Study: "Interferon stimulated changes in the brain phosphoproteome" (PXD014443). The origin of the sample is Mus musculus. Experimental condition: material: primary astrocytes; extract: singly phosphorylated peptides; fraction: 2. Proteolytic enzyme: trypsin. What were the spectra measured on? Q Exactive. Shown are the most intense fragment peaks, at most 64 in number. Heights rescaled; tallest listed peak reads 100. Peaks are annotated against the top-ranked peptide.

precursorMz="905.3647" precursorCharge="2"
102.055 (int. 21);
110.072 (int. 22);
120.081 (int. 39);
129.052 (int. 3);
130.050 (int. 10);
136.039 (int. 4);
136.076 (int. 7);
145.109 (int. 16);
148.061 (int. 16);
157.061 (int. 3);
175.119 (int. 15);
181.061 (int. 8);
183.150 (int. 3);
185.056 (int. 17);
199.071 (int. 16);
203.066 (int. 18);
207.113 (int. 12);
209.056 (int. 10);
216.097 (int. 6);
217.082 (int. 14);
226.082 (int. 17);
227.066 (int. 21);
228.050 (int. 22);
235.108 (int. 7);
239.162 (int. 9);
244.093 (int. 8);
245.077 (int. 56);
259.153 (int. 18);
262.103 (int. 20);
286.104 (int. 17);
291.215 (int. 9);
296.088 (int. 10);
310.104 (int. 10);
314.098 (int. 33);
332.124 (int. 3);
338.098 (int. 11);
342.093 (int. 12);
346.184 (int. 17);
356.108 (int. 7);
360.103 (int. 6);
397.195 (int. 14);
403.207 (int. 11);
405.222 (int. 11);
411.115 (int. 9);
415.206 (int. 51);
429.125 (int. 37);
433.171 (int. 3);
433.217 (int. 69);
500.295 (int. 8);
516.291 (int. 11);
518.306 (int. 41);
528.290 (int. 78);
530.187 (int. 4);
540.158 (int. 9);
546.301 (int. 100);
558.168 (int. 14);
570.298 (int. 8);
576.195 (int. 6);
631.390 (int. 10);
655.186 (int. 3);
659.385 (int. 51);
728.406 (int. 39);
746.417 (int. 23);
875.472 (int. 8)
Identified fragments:
ion	m/z
y1+	148.061
y2+	262.103
b1+	259.153
b2+	346.184
b3+	433.217
b4+	546.301
b5+	659.385
b6+	746.417
y1-H2O+	130.050
y2-H2O+	244.093
y2-NH3+	245.077
b3-H2O+	415.206
b4-H2O+	528.290
b6-H2O+	728.406
b7-H2O+	875.472
a3+	405.222
a4+	518.306
a5+	631.390
internal SF-CO	207.113
internal SF	235.108
Imm-E	102.055
Imm-F	120.081
whole tag	145.109
ID: [iTRAQ4plex]-NSSLLSFDS[Phospho]EDENE (0.95)
PTMs: an iTRAQ 4-plex tag on the N-terminus and phosphorylation on S9
Elemental formula: C68[13C]3H109N17[15N]O35P
Theoretical neutral mass: 1808.7111 Da
Precursor error: +2.1 ppm
Intensity explained: 61%
Backbone bonds with an ion: 8 of 13
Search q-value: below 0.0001
Order not fixed by the main ion series: F7-E12